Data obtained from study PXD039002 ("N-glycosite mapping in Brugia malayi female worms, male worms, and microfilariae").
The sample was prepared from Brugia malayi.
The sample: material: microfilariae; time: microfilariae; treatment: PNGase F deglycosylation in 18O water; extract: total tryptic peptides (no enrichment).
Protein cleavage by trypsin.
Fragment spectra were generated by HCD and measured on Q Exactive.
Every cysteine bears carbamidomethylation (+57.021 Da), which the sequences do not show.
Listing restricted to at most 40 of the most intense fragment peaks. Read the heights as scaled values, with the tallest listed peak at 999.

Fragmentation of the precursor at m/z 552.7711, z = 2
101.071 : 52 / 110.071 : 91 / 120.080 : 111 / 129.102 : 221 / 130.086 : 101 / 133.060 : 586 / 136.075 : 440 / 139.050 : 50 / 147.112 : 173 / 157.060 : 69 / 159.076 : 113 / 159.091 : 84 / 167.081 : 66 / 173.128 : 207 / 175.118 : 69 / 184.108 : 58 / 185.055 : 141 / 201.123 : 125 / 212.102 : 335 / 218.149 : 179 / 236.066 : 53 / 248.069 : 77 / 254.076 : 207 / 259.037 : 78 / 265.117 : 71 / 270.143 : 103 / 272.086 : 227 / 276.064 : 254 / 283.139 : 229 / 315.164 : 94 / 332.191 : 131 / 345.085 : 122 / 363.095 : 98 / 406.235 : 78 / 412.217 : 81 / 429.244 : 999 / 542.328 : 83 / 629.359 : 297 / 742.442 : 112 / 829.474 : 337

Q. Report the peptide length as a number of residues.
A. A total of 10 residues.

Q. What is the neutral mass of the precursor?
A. It is 1103.528 Da, since (m/z − 1.00728) × 2 gives that value.

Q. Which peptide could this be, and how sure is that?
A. DCSLSIPNAK
Certainty: almost certain

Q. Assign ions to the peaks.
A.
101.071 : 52 none / 110.071 : 91 none / 120.080 : 111 none / 129.102 : 221 y1-H2O / 130.086 : 101 y1-NH3 / 133.060 : 586 none / 136.075 : 440 none / 139.050 : 50 none / 147.112 : 173 y1 / 157.060 : 69 none / 159.076 : 113 none / 159.091 : 84 none / 167.081 : 66 none / 173.128 : 207 none / 175.118 : 69 none / 184.108 : 58 internal-PN-CO / 185.055 : 141 none / 201.123 : 125 y2-NH3 / 212.102 : 335 internal-PN / 218.149 : 179 y2 / 236.066 : 53 none / 248.069 : 77 a2 / 254.076 : 207 none / 259.037 : 78 none / 265.117 : 71 none / 270.143 : 103 none / 272.086 : 227 none / 276.064 : 254 b2 / 283.139 : 229 internal-PNA / 315.164 : 94 y3-NH3 / 332.191 : 131 y3 / 345.085 : 122 b3-H2O / 363.095 : 98 b3 / 406.235 : 78 y8-H2O^2 / 412.217 : 81 y4-NH3 / 429.244 : 999 y4 / 542.328 : 83 y5 / 629.359 : 297 y6 / 742.442 : 112 y7 / 829.474 : 337 y8

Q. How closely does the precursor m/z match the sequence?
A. The expected m/z is 552.7713, making the error -0.4 ppm.